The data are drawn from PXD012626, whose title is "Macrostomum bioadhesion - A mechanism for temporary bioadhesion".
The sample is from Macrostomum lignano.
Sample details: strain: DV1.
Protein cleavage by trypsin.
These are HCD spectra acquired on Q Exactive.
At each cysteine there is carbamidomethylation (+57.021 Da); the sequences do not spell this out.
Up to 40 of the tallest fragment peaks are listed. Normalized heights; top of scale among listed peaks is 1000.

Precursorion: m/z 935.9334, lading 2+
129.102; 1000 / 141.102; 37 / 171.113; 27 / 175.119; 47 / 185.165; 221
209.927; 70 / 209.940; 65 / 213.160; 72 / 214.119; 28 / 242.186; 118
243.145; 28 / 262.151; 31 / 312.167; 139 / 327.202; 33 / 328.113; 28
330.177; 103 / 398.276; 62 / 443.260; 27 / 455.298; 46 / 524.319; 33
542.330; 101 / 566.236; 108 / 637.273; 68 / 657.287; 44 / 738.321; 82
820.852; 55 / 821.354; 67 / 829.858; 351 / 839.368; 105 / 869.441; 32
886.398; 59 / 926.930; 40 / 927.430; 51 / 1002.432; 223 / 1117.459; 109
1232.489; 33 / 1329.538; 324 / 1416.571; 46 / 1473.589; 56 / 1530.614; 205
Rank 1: VLKGGSPDDYTTAGSCSR
Conf.: high
Runners-up: none found
Chemical formula: C76H123N23O30S
Monoisotopic mass: 1869.8527 Da
Precursor error: -0.2 ppm
Intensity explained: 66%
Bonds covered: 15 of 17
Observed mass: 1869.852 Da
Residues whose order the peaks leave open: G14-C16
Ions assigned:
829.858,y16^2
1329.538,y12
1002.432,y9
185.165,a2
1530.614,y15
242.186,internal LK
1117.459,y10
566.236,y5
839.368,y8
330.177,internal KGGS
542.330,b6
738.321,y7
213.160,b2
637.273,y6
821.354,y8-H2O
398.276,b4
886.398,y17^2
1473.589,y14
820.852,y16-H2O^2
927.430,precursor-NH3^2
175.119,y1
455.298,b5
1416.571,y13
926.930,precursor-H2O^2
524.319,b6-H2O
1232.489,y11
869.441,b9
262.151,y2
243.145,internal KGG
328.113,internal PDD